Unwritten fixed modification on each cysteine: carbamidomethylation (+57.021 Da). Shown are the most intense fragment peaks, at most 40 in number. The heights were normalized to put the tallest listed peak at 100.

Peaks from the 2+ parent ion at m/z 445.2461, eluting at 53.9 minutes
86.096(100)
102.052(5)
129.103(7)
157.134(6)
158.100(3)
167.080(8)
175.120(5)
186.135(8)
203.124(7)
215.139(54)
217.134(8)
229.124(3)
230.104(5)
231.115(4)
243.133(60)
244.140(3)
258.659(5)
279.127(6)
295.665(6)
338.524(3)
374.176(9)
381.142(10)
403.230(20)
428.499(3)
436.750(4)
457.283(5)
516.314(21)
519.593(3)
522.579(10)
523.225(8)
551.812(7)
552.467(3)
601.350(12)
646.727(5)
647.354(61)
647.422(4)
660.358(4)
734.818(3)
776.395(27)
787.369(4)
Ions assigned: {"175.120": "y1", "403.230": "y3", "516.314": "y4", "258.659": "y4++", "647.354": "y5", "776.395": "y6", "243.133": "b2", "374.176": "b3", "215.139": "a2", "86.096": "immonium L/I"}
Peptide call: IEMLLDR - 0.98
Modified residues: none
Chemical formula: C38H68N10O12S
Matched intensity: 68%
Bonds covered: 5 of 6
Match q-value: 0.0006
From protein: Enolase (HFX_2343, I3R720)
Taxon: Haloferax mediterranei
Precursor neutral mass: 888.478 Da
Order taken from the database: L5-D6

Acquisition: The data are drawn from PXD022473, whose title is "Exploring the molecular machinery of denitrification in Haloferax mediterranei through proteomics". Sample origin: Haloferax mediterranei ATCC 33500. Recorded for this sample: strain: R-4 (ATCC 33500); material: membrane fraction (detergent micelles); genotype: wild type; treatment: anaerobic with 50 mM nitrate (denitrifying); time: 6 days anaerobic incubation; medium: 20% salt water with 0.5% yeast extract; extract: Triton X-100 solubilised membrane proteins; method: reversed-phase peptide LC, positive ESI QTOF, Auto MS/MS. Proteolytic enzyme: trypsin. Fragmentation was done with CID.